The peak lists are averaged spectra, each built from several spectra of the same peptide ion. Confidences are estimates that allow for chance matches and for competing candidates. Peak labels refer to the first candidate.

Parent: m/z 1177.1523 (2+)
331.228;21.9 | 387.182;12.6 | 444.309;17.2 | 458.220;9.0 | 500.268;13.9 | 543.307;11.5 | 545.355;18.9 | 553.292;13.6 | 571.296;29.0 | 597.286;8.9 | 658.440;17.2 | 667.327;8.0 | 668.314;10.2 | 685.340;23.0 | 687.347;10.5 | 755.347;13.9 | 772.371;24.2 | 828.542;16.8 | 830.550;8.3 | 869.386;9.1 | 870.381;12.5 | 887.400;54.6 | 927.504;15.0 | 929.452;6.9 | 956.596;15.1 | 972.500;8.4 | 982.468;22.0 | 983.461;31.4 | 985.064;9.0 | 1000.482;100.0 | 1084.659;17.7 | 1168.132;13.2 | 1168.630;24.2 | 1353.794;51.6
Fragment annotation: 331.23 -> y3, 444.31 -> y4, 545.36 -> y5, 658.44 -> y6, 828.54 -> y8, 956.60 -> y9, 1084.66 -> y10, 1353.79 -> y13, 927.50 -> y18++, 387.18 -> b4, 500.27 -> b5, 571.30 -> b6, 685.34 -> b7, 772.37 -> b8, 887.40 -> b9, 1000.48 -> b10, 553.29 -> b6-H2O, 667.33 -> b7-H2O, 668.31 -> b7-NH3, 755.35 -> b8-NH3, 869.39 -> b9-H2O, 870.38 -> b9-NH3, 982.47 -> b10-H2O, 983.46 -> b10-NH3, 543.31 -> a6, 1168.13 -> precursor-H2O++, 1168.63 -> precursor-NH3++
Potential peptides:
  ASLDLANSDIPTAQQGLLTLIAK [high]
Modified residues: none
Chemical formula: C103H177N27O35
Theoretical neutral mass: 2352.2900 Da
Explained intensity: 91%
Bonds covered: 14 of 22
Residues whose order the peaks leave open: A1-D4, P11-A13, G16-L17, I21-K23

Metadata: The sample derives from Zea mays. Dissociation method: CID.